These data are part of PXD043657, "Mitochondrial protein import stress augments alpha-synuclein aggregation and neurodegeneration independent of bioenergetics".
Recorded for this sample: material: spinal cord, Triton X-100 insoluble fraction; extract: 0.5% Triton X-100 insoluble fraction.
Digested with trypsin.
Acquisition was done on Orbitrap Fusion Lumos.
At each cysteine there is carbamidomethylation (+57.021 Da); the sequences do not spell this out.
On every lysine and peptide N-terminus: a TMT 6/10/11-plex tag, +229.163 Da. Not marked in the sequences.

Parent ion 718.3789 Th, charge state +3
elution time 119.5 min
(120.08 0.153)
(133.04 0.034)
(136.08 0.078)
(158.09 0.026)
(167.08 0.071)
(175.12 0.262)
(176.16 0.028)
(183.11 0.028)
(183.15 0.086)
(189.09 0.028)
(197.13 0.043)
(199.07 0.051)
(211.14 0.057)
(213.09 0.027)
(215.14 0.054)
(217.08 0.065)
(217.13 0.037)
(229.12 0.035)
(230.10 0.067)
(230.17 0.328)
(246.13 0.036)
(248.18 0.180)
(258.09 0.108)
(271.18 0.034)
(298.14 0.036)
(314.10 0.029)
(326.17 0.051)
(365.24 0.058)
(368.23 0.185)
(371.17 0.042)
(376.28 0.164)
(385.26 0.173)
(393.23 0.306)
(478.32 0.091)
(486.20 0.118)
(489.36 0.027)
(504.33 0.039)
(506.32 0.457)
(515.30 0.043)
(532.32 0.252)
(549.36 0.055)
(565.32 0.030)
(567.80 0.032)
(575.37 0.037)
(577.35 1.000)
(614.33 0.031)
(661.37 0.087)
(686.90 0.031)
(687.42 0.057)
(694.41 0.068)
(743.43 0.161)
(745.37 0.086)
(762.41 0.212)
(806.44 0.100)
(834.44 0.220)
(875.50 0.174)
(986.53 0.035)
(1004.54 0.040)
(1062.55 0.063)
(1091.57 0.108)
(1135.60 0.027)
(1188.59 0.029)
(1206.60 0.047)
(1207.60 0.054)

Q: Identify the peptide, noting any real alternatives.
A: {"YIAPCLDSELTEFPLR": "99%"}

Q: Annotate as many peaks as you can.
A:
175.12: y1
385.26: y3
532.32: y4
661.37: y5
762.41: y6
875.50: y7
1004.54: y8
1091.57: y9
1206.60: y10
393.23: b1
506.32: b2
577.35: b3
834.44: b5
1062.55: b7
158.09: y1-NH3
271.18: y2-NH3
368.23: y3-NH3
515.30: y4-NH3
986.53: y8-H2O
1188.59: y10-H2O
365.24: a1
478.32: a2
549.36: a3
806.44: a5
183.15: internal PL-CO
189.09: internal SE-CO
197.13: internal LT-H2O
199.07: internal SE-H2O
211.14: internal PL
215.14: internal LT
217.08: internal SE
229.12: internal LD
230.10: internal PC-CO
258.09: internal PC
371.17: internal PCL
486.20: internal PCLD
120.08: imm F
133.04: imm C(cam)
136.08: imm Y
230.17: whole tag
1207.60: y10 iso1

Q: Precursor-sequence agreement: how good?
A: Against the calculated m/z of 718.3765, the error is +3.3 ppm.

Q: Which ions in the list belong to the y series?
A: y1, y3, y4, y5, y6, y7, y8, y9 and y10.

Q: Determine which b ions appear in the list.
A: b1, b2, b3, b5 and b7.